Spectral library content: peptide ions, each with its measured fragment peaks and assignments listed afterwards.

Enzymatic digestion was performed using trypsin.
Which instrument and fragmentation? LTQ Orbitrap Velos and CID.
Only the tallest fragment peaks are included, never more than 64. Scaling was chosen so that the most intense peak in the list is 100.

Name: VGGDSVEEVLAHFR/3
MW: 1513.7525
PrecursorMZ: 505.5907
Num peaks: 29
157.096 2 b2
175.119 1 y1
322.186 3 y2
329.145 3 b4
371.721 2 y6 2+
436.242 1 y7 2+
459.245 2 y3
486.267 2
487.254 2
491.756 2 y8-H2O 2+
530.282 3 y4
550.296 3 y9 2+
584.005 1
589.675 2
590.007 8
593.813 9 y10 2+
594.315 10 y10 2+ isotope
632.008 2
633.354 1
643.370 2 y5
650.336 1
651.324 5 y11 2+
656.329 1
656.838 1
670.831 2 b13 2+
679.837 63 y12 2+
699.341 3 y13-H2O 2+
708.348 100 y13 2+
872.401 1 b9
Conf.: 99%

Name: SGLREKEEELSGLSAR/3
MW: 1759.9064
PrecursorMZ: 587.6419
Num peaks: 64
175.119 7 y1
235.093 7
288.204 7
299.139 8
314.134 6
333.187 22 y3
391.712 16 b7-H2O 2+
400.716 23 b7 2+
414.245 14 b4
427.219 7
446.272 17 y4
456.234 15 b8-H2O 2+
465.238 25 b8 2+
493.305 6
503.294 100 y5
506.292 15
506.800 5
511.748 7
512.300 8
513.261 9
515.368 6
518.811 13
520.754 23 b9-H2O 2+
526.286 6
529.258 8
529.312 8
529.758 46 b9 2+
543.287 14 b5
560.319 9
563.297 6
568.290 13
568.788 14
570.300 7
571.284 11
572.307 45
573.966 12
575.637 15
576.288 13
576.842 9
577.293 30 b10-H2O 2+
615.820 10
620.812 23 b11-H2O 2+
629.817 39 b11 2+
641.356 6
644.327 12
658.326 10 b12 2+
671.383 27 b6
691.328 6
703.409 58 y7
705.863 6 b13-H2O 2+
714.873 13 b13 2+
743.477 12
756.853 24
788.411 5
800.425 12 b7
832.455 24 y8
843.308 10
885.447 6
897.536 12
933.467 5
935.564 11
945.491 5
961.493 10 y9
967.554 6
Conf.: 99%